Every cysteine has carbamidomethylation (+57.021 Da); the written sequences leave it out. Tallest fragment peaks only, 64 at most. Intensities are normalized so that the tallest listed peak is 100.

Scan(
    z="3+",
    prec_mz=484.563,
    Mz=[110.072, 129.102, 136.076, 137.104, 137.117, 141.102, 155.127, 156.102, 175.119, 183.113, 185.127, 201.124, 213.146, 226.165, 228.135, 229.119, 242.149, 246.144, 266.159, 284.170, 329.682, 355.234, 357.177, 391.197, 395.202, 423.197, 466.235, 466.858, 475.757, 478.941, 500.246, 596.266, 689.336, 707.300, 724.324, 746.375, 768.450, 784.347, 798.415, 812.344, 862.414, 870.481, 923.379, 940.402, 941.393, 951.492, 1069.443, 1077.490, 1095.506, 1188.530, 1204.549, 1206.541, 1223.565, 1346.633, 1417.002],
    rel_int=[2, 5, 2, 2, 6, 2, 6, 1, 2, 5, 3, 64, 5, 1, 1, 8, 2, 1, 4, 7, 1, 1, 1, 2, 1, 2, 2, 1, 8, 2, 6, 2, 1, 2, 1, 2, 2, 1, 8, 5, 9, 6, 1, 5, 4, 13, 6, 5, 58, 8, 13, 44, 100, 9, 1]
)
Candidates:
#1 DLQGR[+10.0083]DEQSEEK[+8.0142] [70%]
Ions assigned: 137.12 is y1-H2O, 155.13 is y1, 201.12 is a2, 229.12 is b2, 242.15 is internal LQ, 266.16 is y2-H2O, 284.17 is y2, 357.18 is b3, 395.20 is y3-H2O, 500.25 is y4, 1077.49 is y9-H2O, 1095.51 is y9, 1206.54 is y10-NH3, 1223.57 is y10

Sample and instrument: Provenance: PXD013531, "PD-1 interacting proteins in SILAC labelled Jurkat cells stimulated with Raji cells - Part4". Sample: Homo sapiens. The study identifies proteins that interact with PD-1 in Jurkat T cells expressing Twin-Strep-tagged PD-1 after contact with SILAC heavy-labelled Raji B cells, expressing or lacking PD-L1, that present the superantigen SEE. Cells were analysed before stimulation and after 2 min of stimulation, in three independent replicates. The peptides result from digestion with trypsin. MS/MS acquired on Orbitrap Fusion Lumos. Peaks come from MaxQuant's processed lists, in which most multiply charged fragments are given as 1+.